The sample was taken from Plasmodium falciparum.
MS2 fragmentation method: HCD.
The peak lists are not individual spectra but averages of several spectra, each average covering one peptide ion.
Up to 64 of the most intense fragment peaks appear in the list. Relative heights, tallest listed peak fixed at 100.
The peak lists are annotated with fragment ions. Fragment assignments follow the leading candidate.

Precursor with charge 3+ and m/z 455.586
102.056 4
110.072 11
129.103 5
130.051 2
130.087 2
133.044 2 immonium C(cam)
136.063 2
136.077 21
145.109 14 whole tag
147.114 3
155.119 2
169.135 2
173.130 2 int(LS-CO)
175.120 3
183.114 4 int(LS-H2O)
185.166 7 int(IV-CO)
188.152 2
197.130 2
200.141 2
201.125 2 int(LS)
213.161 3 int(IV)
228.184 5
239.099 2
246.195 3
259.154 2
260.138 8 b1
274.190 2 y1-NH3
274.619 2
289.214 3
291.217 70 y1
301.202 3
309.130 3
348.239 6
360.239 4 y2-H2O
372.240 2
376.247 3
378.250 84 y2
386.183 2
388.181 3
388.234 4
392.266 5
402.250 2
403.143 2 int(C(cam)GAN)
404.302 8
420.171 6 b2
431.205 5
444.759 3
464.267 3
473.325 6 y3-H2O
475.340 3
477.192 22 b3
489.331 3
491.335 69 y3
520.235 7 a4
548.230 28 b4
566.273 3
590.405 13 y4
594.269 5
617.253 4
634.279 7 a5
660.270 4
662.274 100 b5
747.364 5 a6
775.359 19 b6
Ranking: {"(itraq4)-DC(cam)GANIVLSK(itraq4)": "secure, 99%"}
Molecular formula: C52[13C]6H101N15[15N]2O18S; Calculated mass: 1363.7373 Da; Matched intensity: 76%; From protein: T-complex protein 1 subunit eta (MAL3P3.6, O77323); Residues: 285-294; Taxon: Plasmodium falciparum; Order not fixed by the main ion series: none